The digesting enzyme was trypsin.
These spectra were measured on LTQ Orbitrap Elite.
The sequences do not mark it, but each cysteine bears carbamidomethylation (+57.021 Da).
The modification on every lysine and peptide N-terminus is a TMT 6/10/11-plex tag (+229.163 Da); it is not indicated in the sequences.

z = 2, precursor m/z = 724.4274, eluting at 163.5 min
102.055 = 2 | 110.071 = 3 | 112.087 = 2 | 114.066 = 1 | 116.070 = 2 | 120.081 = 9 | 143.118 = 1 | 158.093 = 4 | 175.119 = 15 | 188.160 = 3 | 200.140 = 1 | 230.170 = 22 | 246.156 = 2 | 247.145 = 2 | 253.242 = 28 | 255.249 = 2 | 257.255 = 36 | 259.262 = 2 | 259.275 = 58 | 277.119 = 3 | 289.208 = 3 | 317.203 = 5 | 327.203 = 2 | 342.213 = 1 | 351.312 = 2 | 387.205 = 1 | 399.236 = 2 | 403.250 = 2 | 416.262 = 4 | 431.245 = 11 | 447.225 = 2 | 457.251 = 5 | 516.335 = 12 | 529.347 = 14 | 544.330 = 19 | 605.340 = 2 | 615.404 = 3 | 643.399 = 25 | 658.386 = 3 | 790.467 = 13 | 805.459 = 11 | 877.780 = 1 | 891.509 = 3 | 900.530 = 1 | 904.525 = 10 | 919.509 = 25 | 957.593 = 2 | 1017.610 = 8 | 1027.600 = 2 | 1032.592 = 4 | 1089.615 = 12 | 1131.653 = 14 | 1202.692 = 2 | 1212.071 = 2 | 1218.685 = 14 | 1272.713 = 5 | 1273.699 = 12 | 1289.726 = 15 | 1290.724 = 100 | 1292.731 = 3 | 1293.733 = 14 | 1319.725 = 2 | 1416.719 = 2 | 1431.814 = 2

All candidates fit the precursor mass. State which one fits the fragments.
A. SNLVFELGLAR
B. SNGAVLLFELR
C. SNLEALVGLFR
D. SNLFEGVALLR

Choice A, SNLVFELGLAR. For the b and y ions, the match counts are 18 for A, 6 for B, 7 for C and 7 for D.

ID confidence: 99%
Annotated peaks:
y1	175.119
y2	246.156
y4	416.262
y5	529.347
y6	658.386
y7	805.459
y8	904.525
y9	1017.610
y10	1131.653
b1	317.203
b2	431.245
b3	544.330
b4	643.399
b5	790.467
b6	919.509
b7	1032.592
b8	1089.615
b9	1202.692
y1-NH3	158.093
y3-NH3	342.213
y4-NH3	399.236
a1	289.208
a2	403.250
a3	516.335
a4	615.404
a6	891.509
int(NLV)	327.203
int(FELG)	447.225
imm. E	102.055
imm. R-NH3	112.087
imm. F	120.081
intact tag	230.170